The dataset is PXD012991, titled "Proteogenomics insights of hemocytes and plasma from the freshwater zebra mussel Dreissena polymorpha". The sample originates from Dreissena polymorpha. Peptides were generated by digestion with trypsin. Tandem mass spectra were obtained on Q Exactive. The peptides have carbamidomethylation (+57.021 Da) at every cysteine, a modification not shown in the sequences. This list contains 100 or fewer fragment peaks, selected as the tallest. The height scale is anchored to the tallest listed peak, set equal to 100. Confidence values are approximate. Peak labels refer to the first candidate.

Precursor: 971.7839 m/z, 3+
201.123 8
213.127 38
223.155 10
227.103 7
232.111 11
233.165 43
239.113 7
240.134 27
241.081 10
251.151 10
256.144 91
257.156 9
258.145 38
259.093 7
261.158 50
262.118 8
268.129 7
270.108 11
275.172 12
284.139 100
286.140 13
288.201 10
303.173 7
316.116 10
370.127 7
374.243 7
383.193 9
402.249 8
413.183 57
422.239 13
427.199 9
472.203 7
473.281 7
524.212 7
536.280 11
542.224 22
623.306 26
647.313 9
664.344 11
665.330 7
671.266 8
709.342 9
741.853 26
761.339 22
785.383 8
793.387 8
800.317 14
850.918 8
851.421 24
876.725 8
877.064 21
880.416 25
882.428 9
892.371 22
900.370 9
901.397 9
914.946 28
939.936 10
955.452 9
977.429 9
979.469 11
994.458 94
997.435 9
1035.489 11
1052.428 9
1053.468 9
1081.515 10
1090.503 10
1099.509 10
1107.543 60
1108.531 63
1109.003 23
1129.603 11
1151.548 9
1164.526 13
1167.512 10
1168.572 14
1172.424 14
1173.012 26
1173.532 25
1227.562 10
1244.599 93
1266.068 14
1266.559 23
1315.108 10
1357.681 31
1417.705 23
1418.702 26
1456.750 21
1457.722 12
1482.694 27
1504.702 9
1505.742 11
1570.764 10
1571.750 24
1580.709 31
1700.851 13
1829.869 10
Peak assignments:
m/z 275.172: y2 +QK
m/z 422.239: y3 +F
m/z 536.280: y4 +N
m/z 664.344: y5 +Q
m/z 793.387: y6 +E
m/z 880.416: y7 +S
m/z 994.458: y8 +N
m/z 1107.543: y9 +I
m/z 1244.599: y10 +H
m/z 1357.681: y11 +I
m/z 1456.750: y12 +V
m/z 1700.851: y14 +ED
m/z 850.918: y14(2+)
m/z 914.946: y16(2+) +GA
m/z 979.469: y17(2+) +E
m/z 1173.012: y20(2+) +EEE
m/z 1266.068: y21(2+) +W
m/z 286.140: b3 +GDL
m/z 383.193: b4 +P
m/z 647.313: y5-NH3
m/z 977.429: y8-NH3
m/z 1090.503: y9-NH3
m/z 1227.562: y10-NH3
m/z 1035.489: y18-NH3(2+)
m/z 1099.509: y19-H2O(2+)
m/z 1164.526: y20-NH3(2+)
m/z 268.129: b3-H2O
m/z 258.145: a3
m/z 316.116: EEG internal
m/z 413.183: PWE internal
m/z 542.224: PWEE internal
m/z 671.266: PWEEE internal
m/z 1266.559: y21(2+)+i
Candidate: GDLPWEEEEGAEDVIHINSEQNFQK
Conf.: 0.90
Could also be: none in contention
Elemental formula: C126H185N33O47; Precursor mass error: +6.8 ppm; Matched intensity: 39%; Protein: Thioredoxin domain-containing protein (DPMN_031692, A0A9D4M3L0); Protein positions: 133-157; Protein's organism: Dreissena polymorpha; Observed mass: 2912.330 Da; Residues the ladder does not order: G1-L3, G10-A11, E12-D13, Q24-K25